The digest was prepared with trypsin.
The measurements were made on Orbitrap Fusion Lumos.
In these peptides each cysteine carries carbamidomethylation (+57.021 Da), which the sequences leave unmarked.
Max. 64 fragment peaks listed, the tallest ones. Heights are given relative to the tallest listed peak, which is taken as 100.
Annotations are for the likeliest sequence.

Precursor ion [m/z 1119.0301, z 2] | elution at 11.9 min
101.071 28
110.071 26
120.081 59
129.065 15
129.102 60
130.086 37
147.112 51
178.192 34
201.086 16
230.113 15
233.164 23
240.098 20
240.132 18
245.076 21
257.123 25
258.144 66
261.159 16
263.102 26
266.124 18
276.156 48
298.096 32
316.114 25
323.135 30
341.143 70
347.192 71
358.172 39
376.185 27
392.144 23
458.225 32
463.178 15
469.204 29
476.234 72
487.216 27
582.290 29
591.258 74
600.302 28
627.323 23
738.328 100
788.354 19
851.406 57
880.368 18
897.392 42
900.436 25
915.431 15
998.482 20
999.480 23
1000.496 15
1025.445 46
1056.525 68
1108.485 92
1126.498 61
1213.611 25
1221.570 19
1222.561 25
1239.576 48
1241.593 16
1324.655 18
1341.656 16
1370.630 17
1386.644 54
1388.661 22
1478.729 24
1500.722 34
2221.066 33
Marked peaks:
- 147.11: y1
- 276.16: y2
- 347.19: y3
- 476.23: y4
- 591.26: y5
- 738.33: y6
- 851.41: y7
- 998.48: y8
- 487.22: b4
- 600.30: b5
- 897.39: b7
- 1025.45: b8
- 1126.50: b9
- 1239.58: b10
- 1386.64: b11
- 129.10: y1-H2O
- 130.09: y1-NH3
- 258.14: y2-H2O
- 458.23: y4-H2O
- 341.14: b3-H2O
- 469.20: b4-H2O
- 582.29: b5-H2O
- 880.37: b7-NH3
- 1108.49: b9-H2O
- 1221.57: b10-H2O
- 1222.56: b10-NH3
- 201.09: int. EA
- 230.11: int. TQ
- 233.16: int. LF-CO
- 245.08: int. DE
- 257.12: int. QQ
- 261.16: int. LF
- 263.10: int. FD
- 266.12: int. HQ
- 298.10: int. CH
- 316.11: int. DEA
- 358.17: int. TQQ
- 376.19: int. IFD
- 392.14: int. FDE
- 463.18: int. FDEA
- 101.07: imm. Q
- 110.07: imm. H
- 120.08: imm. F
- 999.48: y8 iso1
Sequence: ETQQLCHQTLFIFDEAEK
Confidence: firm, 99%
Not ruled out: none in contention
PTMs: only the fixed ones; Chemical formula: C98H149N25O33S; Precursor mass error: -0.6 ppm; Measured neutral mass: 2236.046 Da; Residues the ladder does not order: E1-Q4, C6-H7